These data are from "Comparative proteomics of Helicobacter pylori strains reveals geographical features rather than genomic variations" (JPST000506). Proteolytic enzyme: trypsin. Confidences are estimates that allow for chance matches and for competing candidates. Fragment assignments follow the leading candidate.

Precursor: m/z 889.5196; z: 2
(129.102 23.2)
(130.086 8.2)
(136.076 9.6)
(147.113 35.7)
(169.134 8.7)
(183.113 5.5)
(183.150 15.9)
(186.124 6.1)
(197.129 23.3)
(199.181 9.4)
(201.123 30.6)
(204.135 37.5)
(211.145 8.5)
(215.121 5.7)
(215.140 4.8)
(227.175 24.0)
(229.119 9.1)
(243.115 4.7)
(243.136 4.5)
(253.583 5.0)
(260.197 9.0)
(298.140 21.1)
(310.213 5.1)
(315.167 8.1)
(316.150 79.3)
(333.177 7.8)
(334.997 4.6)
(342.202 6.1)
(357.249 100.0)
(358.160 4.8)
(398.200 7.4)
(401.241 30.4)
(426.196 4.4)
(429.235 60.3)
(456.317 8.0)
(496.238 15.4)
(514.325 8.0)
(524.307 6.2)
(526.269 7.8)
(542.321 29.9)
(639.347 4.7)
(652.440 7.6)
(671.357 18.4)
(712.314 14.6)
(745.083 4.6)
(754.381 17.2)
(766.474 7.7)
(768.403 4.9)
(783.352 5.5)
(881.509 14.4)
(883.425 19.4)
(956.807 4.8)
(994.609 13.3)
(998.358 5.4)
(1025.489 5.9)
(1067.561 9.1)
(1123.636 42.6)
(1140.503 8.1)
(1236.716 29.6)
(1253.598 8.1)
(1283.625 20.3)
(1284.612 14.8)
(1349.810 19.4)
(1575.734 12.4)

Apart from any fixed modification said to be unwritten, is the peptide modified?
No, there is none to report.

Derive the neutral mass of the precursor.
1777.025 Da, where the mass equals 2 times (m/z − 1.00728).

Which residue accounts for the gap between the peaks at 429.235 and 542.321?
Gap of 113.086 observed, consistent with residue mass 113.084 for leucine or isoleucine (L/I).

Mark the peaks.
- y1-H2O, 129.10
- y1-NH3, 130.09
- y1, 147.11
- internal-PV-CO, 169.13
- b2-H2O, 183.11
- internal-PL-CO, 183.15
- internal-PV, 197.13
- internal-IL-CO, 199.18
- b2, 201.12
- internal-PL, 211.15
- internal-IE-CO, 215.14
- internal-IL, 227.18
- internal-DI, 229.12
- internal-IE, 243.14
- y2, 260.20
- b3-H2O, 298.14
- internal-VPL, 310.21
- b3, 316.15
- internal-DIL, 342.20
- y3, 357.25
- internal-EID, 358.16
- a4, 401.24
- internal-DNPV, 426.20
- b4, 429.24
- y4, 456.32
- a5, 514.33
- b5-H2O, 524.31
- b5, 542.32
- y6, 652.44
- y8, 881.51
- y10, 1123.64
- y11, 1236.72
- y12, 1349.81

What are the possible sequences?
ISDILIEIDNPVVPLK
Probability correct: 99%

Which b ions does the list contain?
b2, b3, b4 and b5.

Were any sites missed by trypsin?
Missed sites: 0.

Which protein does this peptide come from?
Outer membrane protein assembly factor BamA (bamA, O25369, Helicobacter pylori), residues 314 to 329.

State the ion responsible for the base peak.
At m/z 357.249 the ion is y3, which denotes the last 3 residues (PLK), charge 1+.